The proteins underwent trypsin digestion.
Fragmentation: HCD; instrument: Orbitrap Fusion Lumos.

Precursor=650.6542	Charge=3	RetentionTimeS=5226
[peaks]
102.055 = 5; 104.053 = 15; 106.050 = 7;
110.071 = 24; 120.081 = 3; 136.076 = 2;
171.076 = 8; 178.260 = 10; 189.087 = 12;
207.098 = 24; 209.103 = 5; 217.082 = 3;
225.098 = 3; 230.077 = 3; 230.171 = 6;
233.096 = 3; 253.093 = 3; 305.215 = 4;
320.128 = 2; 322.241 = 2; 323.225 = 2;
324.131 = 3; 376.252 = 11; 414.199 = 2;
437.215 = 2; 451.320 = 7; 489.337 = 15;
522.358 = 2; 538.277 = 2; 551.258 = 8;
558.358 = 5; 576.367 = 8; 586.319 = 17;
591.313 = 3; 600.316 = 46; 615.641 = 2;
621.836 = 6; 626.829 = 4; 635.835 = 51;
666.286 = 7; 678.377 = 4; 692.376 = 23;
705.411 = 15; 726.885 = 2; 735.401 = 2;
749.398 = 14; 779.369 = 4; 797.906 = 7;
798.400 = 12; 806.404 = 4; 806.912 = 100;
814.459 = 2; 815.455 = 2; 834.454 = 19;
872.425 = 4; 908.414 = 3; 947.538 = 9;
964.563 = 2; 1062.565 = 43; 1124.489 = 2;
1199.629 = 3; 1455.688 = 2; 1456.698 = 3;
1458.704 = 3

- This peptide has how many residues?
  Residues: 15.

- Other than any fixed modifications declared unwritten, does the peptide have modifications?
  Reportable modification: yes; a TMTpro tag on the N-terminus.

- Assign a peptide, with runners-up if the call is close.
    [TMTpro]-AISEELDHALNDMTS (0.99)

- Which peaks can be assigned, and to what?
  - y1+, 106.050
- y2+, 207.098
- b1+, 376.252
- b2+, 489.337
- b3+, 576.367
- b4+, 705.411
- b5+, 834.454
- b6+, 947.538
- b7+, 1062.565
- b8+, 1199.629
- b8++, 600.316
- b9++, 635.835
- b10++, 692.376
- b11++, 749.398
- b12++, 806.912
- b13++, 872.425
- y2-H2O+, 189.087
- y3-H2O+, 320.128
- b3-H2O+, 558.358
- b8-H2O++, 591.313
- b9-H2O++, 626.829
- b12-H2O++, 797.906
- b12-NH3++, 798.400
- int. HA, 209.103
- int. SE, 217.082
- int. DH-CO, 225.098
- int. ND, 230.077
- int. MT, 233.096
- int. DH, 253.093
- int. DHA, 324.131
- int. ALND, 414.199
- int. LDHA, 437.215
- immonium E, 102.055
- immonium M, 104.053
- immonium H, 110.071
- tag ion, 305.215